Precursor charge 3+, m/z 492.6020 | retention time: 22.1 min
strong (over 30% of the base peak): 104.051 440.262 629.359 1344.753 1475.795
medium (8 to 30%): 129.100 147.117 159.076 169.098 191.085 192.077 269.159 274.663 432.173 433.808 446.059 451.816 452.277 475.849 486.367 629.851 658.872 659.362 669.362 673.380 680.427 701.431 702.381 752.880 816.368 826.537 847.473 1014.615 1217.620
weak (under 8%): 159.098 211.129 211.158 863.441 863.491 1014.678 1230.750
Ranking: {"MSGWTSPKDIILK": "very likely, 90%"}
Modified residues: none | Chemical formula: C67H110N16O19S | Theoretical neutral mass: 1474.7854 Da | Error: -0.8 ppm | Bond coverage: 5 of 12 | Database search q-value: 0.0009 | Measured neutral mass: 1474.784 Da | Order taken from the database: G3-W4, T5-S6, P7-D9, I10-K13
Annotation: [(1344.753, "y12"), (104.051, "immonium M"), (629.359, "y11 2+"), (1475.795, "p"), (486.367, "y4"), (826.537, "y7"), (191.085, "a2"), (1014.615, "y9")]

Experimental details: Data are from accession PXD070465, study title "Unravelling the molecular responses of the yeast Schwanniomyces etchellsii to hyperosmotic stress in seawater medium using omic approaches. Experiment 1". The sample: organism: Schwanniomyces etchellsii; strain: CECT 11406; material: yeast cells. Protease used: trypsin. MS used: TripleTOF 6600+.